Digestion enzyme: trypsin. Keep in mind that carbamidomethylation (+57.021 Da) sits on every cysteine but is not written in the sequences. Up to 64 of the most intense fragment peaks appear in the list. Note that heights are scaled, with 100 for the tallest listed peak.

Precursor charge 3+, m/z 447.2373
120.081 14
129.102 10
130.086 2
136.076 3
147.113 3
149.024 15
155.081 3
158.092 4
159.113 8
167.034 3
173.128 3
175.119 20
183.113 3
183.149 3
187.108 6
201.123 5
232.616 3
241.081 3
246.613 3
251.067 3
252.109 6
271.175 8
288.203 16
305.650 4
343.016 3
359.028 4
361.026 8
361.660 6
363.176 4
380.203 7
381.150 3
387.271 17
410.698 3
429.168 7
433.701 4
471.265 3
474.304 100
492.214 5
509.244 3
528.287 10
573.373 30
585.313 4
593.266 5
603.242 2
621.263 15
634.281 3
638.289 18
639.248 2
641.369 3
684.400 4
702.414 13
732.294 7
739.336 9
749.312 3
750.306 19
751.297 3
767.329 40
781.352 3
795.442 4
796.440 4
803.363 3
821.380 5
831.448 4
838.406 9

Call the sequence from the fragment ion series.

The precursor is at m/z 447.2373, its charge is 3+, and its neutral mass is 1338.690 Da.

y series | from C-terminus | start H2O + H+ (19.018):
y1 175.119: +156.101 = R
y2 288.203: +113.084 = L/I
y3 387.271: +99.068 = V
y4 474.304: +87.033 = S
y5 573.373: +99.069 = V
y6 702.414: +129.041 = E
y7 831.448: +129.034 = E
From the final y ion to the whole peptide (MH+): 508.25 = a gap of unknown composition

Series: b; read from: N-terminus; start: a proton (1.007):
b? 380.203: +379.196 = a gap of unknown composition
b? 509.244: +129.041 = E
b? 638.289: +129.045 = E
b? 767.329: +129.040 = E

What the steps support is <379.196>EEEVSVLR; they leave the rest open. L is written for L/I.

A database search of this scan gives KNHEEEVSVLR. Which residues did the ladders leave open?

379.196 Da is KNH, whose residues add up to 379.197.
Peptide mass: 1338.689 Da (calculated).

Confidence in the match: 0.99
Marked peaks:
m/z 158.09: y1-NH3
m/z 159.11: VS-CO internal
m/z 175.12: y1
m/z 187.11: VS internal
m/z 246.61: b4-NH3++
m/z 252.11: NH internal
m/z 271.18: y2-NH3
m/z 288.20: y2
m/z 363.18: b3-NH3
m/z 380.20: b3
m/z 381.15: NHE internal
m/z 387.27: y3
m/z 433.70: b7++
m/z 474.30: y4
m/z 509.24: b4
m/z 573.37: y5
m/z 621.26: b5-NH3
m/z 638.29: b5
m/z 684.40: y6-H2O
m/z 702.41: y6
m/z 739.34: a6
m/z 749.31: b6-H2O
m/z 750.31: b6-NH3
m/z 767.33: b6
m/z 831.45: y7